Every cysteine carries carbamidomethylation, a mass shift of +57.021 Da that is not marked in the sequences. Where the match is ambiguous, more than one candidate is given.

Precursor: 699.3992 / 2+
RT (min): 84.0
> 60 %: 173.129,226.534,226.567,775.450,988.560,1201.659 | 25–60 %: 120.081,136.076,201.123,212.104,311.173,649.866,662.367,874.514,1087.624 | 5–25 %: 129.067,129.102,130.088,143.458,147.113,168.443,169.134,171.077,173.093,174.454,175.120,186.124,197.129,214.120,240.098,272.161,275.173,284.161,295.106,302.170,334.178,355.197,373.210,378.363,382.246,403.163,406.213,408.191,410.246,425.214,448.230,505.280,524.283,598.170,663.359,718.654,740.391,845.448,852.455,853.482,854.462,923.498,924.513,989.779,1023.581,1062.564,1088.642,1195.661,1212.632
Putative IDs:
  VPNVNVLTIWSR, probability 99%
Modified residues: none | Calculated mass: 1396.7827 Da | Mass error: +0.8 ppm | Bonds covered: 9 of 11 | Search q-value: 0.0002 | Observed mass: 1396.784 Da | Order not shown by the fragments: T8-I9, W10-S11
Annotated peaks:
ion	m/z
y1	175.120
y3	448.230
y5	662.367
y6	775.450
y7	874.514
y8	988.560
y9	1087.624
y10	1201.659
y11^2	649.866
b2	197.129
b3	311.173
b4	410.246
b5	524.283
a2	169.134
a4	382.246
int(PNVN)	425.214
Probably co-isolated: SITAVAIAYVMQK/2 at m/z 697.89, with y1 147.113, b2 201.123, y2 275.173, b3 302.170, b4 373.210, y3 406.213, y4 505.280, y8 923.498

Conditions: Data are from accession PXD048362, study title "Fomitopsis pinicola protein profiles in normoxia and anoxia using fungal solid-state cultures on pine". Material from Fomitopsis pinicola was analysed. The sample was digested using trypsin. MS/MS acquired on Orbitrap Exploris 480.